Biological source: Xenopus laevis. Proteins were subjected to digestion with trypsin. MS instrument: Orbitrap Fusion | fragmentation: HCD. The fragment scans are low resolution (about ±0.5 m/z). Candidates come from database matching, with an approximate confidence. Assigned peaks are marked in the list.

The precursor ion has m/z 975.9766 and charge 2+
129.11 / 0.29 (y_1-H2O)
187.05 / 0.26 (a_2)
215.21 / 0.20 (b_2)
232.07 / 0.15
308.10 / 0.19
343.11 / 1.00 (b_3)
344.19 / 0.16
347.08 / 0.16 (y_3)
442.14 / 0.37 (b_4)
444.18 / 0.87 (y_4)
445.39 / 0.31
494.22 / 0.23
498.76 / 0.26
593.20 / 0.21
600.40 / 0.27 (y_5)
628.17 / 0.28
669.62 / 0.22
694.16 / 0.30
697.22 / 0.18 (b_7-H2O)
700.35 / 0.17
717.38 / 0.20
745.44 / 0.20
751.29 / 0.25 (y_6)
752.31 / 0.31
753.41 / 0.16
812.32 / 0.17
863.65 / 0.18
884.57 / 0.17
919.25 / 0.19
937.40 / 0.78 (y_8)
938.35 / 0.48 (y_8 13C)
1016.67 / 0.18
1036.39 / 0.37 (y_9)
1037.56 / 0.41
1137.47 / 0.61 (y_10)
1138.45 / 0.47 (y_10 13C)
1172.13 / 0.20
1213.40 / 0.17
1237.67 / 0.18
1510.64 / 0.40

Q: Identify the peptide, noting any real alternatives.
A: DVQVGDTVTVGEC[Trioxidation]RPLSK
Reliability: high

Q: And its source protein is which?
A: Small ribosomal subunit protein uS17 (rps11, P41115), residues 119 to 136; the same sequence is also encoded elsewhere (other genes: 2).